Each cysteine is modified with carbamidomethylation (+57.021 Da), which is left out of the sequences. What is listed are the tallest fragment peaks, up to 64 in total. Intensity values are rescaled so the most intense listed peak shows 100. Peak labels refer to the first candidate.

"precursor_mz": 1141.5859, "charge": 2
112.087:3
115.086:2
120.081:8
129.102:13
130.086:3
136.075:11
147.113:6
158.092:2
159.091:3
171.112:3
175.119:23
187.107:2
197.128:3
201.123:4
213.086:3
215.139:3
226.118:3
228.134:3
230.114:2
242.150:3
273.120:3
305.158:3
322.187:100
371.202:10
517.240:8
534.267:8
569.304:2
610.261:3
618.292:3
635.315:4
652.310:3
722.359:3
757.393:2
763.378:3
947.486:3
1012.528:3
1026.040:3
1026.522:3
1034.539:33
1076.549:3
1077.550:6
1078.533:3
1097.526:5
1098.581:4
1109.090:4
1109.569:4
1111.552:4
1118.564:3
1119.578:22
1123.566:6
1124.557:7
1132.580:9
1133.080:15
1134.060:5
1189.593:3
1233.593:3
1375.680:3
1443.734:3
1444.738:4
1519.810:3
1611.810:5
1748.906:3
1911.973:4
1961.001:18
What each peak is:
175.119 y1 +R
322.187 y2 +F
534.267 y4 +PD
635.315 y5 +T
763.378 y6 +Q
947.486 y8 +AI
1189.593 y10 +NQ
1375.680 y11 +W
1911.973 y16
1034.539 y17++ +R
371.202 b3 +VDR
569.304 b5 +PT
1519.810 b13
1748.906 b15 +QT
1961.001 b17 +PD
158.092 y1-NH3
305.158 y2-NH3
517.240 y4-NH3
618.292 y5-NH3
1076.549 b9-NH3
187.107 a2
1132.580 parent-H2O++
1133.080 parent-NH3++
213.086 int(PD)
230.114 int(QT)
242.150 int(LQ)
112.087 immonium R-NH3
120.081 immonium F
159.091 immonium W
Top candidate: VDRPTPLQWNQAIQTPDFR
ID confidence: 99%
Chemical formula: C102H156N30O30; Calculated mass: 2281.1604 Da; Bond coverage: 11 of 18; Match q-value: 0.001

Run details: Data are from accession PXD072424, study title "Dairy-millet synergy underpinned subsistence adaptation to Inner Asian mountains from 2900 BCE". The sample: organism: Homo sapiens; material: dental calculus; extract: EDTA demineralization, FASP tryptic digest. Protease for the digest: trypsin. Data were collected on Q Exactive HF.